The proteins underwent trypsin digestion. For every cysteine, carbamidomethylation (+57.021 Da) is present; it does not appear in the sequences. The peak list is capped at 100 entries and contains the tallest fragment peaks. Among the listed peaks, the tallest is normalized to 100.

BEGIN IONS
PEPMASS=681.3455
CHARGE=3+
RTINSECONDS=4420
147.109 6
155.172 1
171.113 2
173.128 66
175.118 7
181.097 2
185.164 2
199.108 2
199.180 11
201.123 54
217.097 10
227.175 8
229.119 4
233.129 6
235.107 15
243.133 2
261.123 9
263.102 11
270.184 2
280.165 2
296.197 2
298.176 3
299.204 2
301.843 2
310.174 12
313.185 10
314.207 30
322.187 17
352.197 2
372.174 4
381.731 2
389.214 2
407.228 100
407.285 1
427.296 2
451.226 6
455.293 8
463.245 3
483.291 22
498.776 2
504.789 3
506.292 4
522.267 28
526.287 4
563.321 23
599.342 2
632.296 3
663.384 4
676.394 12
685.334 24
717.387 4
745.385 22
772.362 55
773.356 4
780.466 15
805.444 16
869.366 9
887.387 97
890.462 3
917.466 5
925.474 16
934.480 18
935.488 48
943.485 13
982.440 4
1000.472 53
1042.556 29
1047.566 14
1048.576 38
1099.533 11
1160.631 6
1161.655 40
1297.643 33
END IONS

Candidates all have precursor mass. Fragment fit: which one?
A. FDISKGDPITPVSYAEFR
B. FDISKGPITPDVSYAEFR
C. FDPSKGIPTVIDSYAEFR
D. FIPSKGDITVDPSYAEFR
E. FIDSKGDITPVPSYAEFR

Select C (FDPSKGIPTVIDSYAEFR). Totals of matched b and y ions: 8 for A, 10 for B, 16 for C, 8 for D and 6 for E.

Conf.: 99%
Ion assignments: 171.11 -> int. GI, 173.13 -> int. TV-CO, 175.12 -> y1, 181.10 -> int. PT-H2O, 199.11 -> int. PT, 201.12 -> int. TV, 229.12 -> int. ID, 235.11 -> a2, 263.10 -> b2, 280.17 -> int. PTV-H2O, 296.20 -> int. TVI-H2O, 298.18 -> int. PTV, 299.20 -> int. KGI, 313.19 -> int. PSK, 314.21 -> int. TVI, 322.19 -> y2, 451.23 -> y3, 463.25 -> b9-H2O²⁺, 483.29 -> int. PSKGI, 522.27 -> y4, 526.29 -> int. PTVID, 632.30 -> b6, 685.33 -> y5, 717.39 -> a7, 745.39 -> b7, 772.36 -> y6, 869.37 -> y7-H2O, 887.39 -> y7, 890.46 -> y16²⁺, 925.47 -> b9-H2O, 943.49 -> b9, 1000.47 -> y8, 1042.56 -> b10, 1099.53 -> y9, 1297.64 -> y11